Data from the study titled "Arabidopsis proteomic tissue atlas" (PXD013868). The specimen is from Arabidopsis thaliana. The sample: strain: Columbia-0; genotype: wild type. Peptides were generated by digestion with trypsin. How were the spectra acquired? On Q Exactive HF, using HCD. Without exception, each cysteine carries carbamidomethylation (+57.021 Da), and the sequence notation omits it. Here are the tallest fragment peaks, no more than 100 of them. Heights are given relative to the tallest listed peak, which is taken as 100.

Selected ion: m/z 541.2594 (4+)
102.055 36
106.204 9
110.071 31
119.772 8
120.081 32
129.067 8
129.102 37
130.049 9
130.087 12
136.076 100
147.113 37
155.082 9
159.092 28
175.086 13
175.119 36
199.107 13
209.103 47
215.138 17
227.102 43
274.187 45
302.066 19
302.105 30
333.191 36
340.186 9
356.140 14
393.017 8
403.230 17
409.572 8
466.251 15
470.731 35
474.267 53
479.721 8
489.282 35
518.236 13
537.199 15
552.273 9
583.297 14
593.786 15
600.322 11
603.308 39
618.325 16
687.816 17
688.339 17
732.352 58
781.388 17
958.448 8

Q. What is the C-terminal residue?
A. R, arginine.

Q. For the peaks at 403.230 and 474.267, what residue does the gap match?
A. With a residue mass of 71.037, alanine (A) matches the gap of 71.037.

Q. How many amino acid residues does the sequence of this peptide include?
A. It contains 18 residues.

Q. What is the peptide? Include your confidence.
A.
#1 AHFNIKNDYTPEEEAEVR, firm

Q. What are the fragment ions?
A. {"y1": 175.119, "y2": 274.187, "y3": 403.230, "y4": 474.267, "y5": 603.308, "y6": 732.352, "y8": 958.448, "b2": 209.103, "b5": 583.297, "b8^2+": 470.731, "b9^2+": 552.273, "b10-H2O^2+": 593.786, "int. TP": 199.107, "int. PE": 227.102, "E immonium": 102.055, "H immonium": 110.071, "F immonium": 120.081, "Y immonium": 136.076}

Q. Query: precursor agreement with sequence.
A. Computed m/z 541.2592, giving +0.4 ppm error.

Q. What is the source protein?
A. SKP1-like protein 4 (ASK4, Q9LNT9), residues 138 to 155.

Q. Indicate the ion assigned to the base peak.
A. That's Y immonium at m/z 136.076, in other words the immonium ion of tyrosine.